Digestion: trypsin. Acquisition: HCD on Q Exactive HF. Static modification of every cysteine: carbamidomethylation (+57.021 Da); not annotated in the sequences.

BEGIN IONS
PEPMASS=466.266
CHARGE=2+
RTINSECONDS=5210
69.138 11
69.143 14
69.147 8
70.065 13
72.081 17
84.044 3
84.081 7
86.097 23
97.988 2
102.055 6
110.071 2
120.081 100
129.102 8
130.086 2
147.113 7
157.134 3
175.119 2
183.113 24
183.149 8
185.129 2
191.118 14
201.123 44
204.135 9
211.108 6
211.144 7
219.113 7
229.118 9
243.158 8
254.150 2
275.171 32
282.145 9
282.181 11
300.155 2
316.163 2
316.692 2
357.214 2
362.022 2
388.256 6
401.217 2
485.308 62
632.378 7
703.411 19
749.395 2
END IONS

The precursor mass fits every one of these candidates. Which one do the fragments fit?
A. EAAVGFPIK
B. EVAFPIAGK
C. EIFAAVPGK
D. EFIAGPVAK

Choice B, EVAFPIAGK. Per candidate, the matched b and y ions number 1 for A, 11 for B, 2 for C and 1 for D.

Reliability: 0.99
Ion assignments: {"70.065": "Imm-P", "72.081": "Imm-V", "84.044": "Imm-E-H2O", "84.081": "Imm-K-NH3", "86.097": "Imm-L/I", "102.055": "a1", "120.081": "Imm-F", "129.102": "y1-H2O", "130.086": "y1-NH3", "147.113": "y1", "157.134": "internal IA-CO", "183.149": "internal PI-CO", "185.129": "internal IA", "191.118": "internal AF-CO", "201.123": "a2", "204.135": "y2", "211.108": "b2-H2O", "211.144": "internal PI", "219.113": "internal AF", "229.118": "b2", "243.158": "y5 2+", "275.171": "y3", "282.145": "b3-H2O", "282.181": "internal PIA", "300.155": "b3", "316.163": "internal AFP", "316.692": "y6 2+", "388.256": "y4", "485.308": "y5", "632.378": "y6", "703.411": "y7"}